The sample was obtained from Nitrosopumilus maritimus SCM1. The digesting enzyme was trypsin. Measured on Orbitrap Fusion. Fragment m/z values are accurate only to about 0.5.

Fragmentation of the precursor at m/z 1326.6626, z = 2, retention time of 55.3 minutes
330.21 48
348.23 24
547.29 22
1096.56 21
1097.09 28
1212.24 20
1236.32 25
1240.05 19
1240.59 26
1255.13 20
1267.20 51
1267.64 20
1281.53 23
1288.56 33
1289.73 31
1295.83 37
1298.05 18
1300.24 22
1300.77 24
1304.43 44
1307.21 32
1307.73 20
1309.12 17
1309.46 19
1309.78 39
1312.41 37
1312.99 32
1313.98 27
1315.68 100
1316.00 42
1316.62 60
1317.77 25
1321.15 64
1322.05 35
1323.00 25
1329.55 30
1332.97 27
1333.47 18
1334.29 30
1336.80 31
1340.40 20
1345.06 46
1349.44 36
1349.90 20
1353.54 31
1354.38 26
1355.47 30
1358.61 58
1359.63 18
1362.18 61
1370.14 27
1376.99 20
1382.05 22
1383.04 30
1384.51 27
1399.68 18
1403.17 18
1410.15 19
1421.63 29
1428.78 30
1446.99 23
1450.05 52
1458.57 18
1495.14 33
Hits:
- FSILPESSESFLPDSDWNVEILK (prob. 60%)
Precursor neutral mass: 2651.311 Da
Fragment assignments: 1315.68 -> y11, 330.21 -> b3-H2O, 1428.78 -> y12, 348.23 -> b3, 1096.56 -> y19(2+)